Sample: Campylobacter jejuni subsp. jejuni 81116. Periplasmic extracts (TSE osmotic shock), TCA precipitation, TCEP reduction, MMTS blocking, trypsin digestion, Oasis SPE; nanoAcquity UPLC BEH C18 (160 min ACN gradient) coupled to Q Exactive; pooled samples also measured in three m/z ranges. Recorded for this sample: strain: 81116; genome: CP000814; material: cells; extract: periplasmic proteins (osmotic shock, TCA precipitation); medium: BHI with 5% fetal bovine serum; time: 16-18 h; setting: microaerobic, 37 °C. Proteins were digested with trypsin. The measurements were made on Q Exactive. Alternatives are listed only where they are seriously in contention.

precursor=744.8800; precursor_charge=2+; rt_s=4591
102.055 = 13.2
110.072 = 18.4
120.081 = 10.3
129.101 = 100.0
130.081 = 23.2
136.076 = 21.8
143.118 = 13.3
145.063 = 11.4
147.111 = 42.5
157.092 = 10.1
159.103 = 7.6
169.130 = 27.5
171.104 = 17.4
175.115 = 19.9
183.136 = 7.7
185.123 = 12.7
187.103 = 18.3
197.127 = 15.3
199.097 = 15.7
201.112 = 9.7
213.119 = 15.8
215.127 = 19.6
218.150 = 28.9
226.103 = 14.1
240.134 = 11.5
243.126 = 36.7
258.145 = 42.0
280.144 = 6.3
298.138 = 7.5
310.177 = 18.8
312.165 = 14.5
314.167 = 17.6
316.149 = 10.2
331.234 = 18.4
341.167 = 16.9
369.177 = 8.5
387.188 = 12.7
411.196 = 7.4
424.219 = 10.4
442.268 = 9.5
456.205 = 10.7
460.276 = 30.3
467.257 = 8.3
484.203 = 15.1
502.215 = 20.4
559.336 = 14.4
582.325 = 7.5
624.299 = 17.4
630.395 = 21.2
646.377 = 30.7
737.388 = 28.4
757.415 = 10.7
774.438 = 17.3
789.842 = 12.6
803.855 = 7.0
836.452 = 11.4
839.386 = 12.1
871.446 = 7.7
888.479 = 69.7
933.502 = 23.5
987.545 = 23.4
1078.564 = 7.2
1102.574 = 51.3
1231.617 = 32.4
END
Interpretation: SGLEDVNQSVELAK, probability 99%
Molecular formula: C62H105N17O25
Precursor mass error: -0.9 ppm
Annotated peaks: y1-H2O = 129.101, y8 = 888.479, y10 = 1102.574, y1 = 147.111, b3 = 258.145, y11 = 1231.617, y6 = 646.377, y4 = 460.276, y2 = 218.150, y9 = 987.545, b5 = 502.215, y3 = 331.234, y7 = 774.438, b5-H2O = 484.203, E immonium = 102.055, b4 = 387.188, b3-H2O = 240.134, y7-NH3 = 757.415, internal SVE = 316.149, y4-H2O = 442.268, b4-H2O = 369.177, y8-NH3 = 871.446, internal SVE-H2O = 298.138